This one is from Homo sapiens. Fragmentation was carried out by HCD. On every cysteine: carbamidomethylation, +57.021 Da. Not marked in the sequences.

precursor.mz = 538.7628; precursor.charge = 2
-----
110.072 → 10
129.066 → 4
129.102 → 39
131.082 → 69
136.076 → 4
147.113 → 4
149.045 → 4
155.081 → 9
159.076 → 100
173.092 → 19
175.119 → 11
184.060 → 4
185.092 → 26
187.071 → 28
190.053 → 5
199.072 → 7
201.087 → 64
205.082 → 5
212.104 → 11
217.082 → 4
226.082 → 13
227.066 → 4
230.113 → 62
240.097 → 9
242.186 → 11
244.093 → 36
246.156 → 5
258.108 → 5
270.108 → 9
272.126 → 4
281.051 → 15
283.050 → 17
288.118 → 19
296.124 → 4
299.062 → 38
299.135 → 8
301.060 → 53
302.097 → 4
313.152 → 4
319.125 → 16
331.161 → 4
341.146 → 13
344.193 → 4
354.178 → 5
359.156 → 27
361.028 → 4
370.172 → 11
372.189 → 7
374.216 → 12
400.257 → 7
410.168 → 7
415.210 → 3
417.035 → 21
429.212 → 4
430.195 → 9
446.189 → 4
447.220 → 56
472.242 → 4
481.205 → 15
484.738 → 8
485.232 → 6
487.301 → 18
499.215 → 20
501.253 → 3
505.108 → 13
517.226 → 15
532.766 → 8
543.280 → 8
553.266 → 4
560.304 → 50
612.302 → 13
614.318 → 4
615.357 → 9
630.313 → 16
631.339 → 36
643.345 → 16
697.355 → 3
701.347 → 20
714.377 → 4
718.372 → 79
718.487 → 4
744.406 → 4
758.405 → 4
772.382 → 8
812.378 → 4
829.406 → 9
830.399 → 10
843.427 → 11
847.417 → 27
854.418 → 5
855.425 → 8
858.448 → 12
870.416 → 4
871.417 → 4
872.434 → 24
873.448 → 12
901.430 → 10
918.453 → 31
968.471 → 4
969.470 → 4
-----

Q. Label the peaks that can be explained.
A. 205.082 -> y2 +EG; 319.125 -> y3 +N; 447.220 -> y4 +K; 560.304 -> y5 +L; 631.339 -> y6 +A; 718.372 -> y7 +S; 847.417 -> y8 +E; 918.453 -> y9 +A; 159.076 -> b2 +SA; 230.113 -> b3 +A; 359.156 -> b4 +E; 446.189 -> b5 +S; 517.226 -> b6 +A; 630.313 -> b7 +L; 758.405 -> b8 +K; 501.253 -> b10 2+ +NE; 187.071 -> y2-H2O; 302.097 -> y3-NH3; 429.212 -> y4-H2O; 430.195 -> y4-NH3; 543.280 -> y5-NH3; 614.318 -> y6-NH3; 701.347 -> y7-NH3; 829.406 -> y8-H2O; 415.210 -> y8-H2O 2+; 901.430 -> y9-NH3; 212.104 -> b3-H2O; 341.146 -> b4-H2O; 499.215 -> b6-H2O; 612.302 -> b7-H2O; 855.425 -> b9-NH3; 131.082 -> a2; 331.161 -> a4; 173.092 -> int. AE-CO; 199.072 -> int. ES-H2O; 201.087 -> int. AE; 217.082 -> int. ES; 226.082 -> int. NE-H2O; 242.186 -> int. LK; 244.093 -> int. NE; 270.108 -> int. AES-H2O; 272.126 -> int. AAE; 288.118 -> int. AES; 354.178 -> int. KNE-H2O; 372.189 -> int. KNE; 400.257 -> int. SALK

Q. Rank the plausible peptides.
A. SAAESALKNEG, probability 99%

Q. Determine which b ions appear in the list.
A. b2, b3, b4, b5, b6, b7, b8 and b10.

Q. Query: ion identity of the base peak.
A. The peak at m/z 159.076 comes from b2, that is, the first 2 residues (SA), charge 1+.

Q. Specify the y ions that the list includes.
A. y2, y3, y4, y5, y6, y7, y8 and y9.